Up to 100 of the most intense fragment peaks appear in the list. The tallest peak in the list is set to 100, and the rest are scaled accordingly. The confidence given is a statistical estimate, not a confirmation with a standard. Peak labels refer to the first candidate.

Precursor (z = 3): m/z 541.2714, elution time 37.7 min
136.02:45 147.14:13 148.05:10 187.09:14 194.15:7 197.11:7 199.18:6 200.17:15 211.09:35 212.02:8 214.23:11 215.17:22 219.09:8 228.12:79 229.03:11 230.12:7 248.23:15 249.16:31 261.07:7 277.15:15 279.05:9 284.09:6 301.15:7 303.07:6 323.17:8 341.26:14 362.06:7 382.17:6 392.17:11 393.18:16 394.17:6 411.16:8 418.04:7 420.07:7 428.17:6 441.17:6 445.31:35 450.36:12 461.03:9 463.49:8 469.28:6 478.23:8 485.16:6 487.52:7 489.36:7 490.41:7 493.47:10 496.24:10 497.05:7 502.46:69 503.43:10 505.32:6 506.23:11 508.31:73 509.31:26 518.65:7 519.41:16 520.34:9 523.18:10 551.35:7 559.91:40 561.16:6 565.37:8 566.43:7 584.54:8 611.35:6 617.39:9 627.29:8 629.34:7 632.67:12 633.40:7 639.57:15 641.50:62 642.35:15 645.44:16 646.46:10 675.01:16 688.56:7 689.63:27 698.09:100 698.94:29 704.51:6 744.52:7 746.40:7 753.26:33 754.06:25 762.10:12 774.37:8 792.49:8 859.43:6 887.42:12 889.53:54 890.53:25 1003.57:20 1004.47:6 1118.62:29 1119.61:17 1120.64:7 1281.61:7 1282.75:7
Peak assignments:
| m/z | ion |
|---|---|
| 147.14 | y1+ |
| 248.23 | y2+ |
| 411.16 | y3+ |
| 508.31 | y4+ |
| 645.44 | y5+ |
| 792.49 | y6+ |
| 889.53 | y7+ |
| 445.31 | y7++ |
| 1003.57 | y8+ |
| 502.46 | y8++ |
| 1118.62 | y9+ |
| 559.91 | y9++ |
| 1281.61 | y10+ |
| 641.50 | y10++ |
| 698.09 | y11++ |
| 762.10 | y12++ |
| 228.12 | b2+ |
| 341.26 | b3+ |
| 489.36 | b8++ |
| 393.18 | y3-H2O+ |
| 490.41 | y4-H2O+ |
| 493.47 | y8-H2O++ |
| 200.17 | a2+ |
| 323.17 | b3-H2O+ or y5++ |
| 136.02 | imm(Y) |
| 394.17 | y3-H2O+ iso1 |
| 509.31 | y4+ iso1 |
| 890.53 | y7+ iso1 |
| 1004.47 | y8+ iso1 |
| 1119.61 | y9+ iso1 |
Possible sequences: {"VQLYDNPFHPYTK": "99%"}
Formula: C77H108N18O21
Error: -0.8 ppm
Matched intensity: 53%
Backbone bonds with an ion: 12 of 12
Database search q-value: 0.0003
Source protein: Oligopeptide/dipeptide ABC transporter, ATPase subunit (Ccel_1764, B8I2X2)
Protein positions: 241-253
Observed mass: 1620.792 Da
Order not shown by the fragments: none

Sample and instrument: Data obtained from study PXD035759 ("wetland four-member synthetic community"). Sample conditions: organism: Ruminiclostridium cellulolyticum + Desulfovibrio vulgaris + Methanospirillum hungatei + Methanosaeta concilii; strain: H10 + Hildenborough + JF-1 + GP6; material: cells (quad-culture cell pellet); medium: modified VM medium with 10 g/L cellulose. Digestion of the proteins employed trypsin. Note that the data were acquired on LTQ Orbitrap Elite with HCD fragmentation. MS2 resolution: low (0.5 m/z tolerance).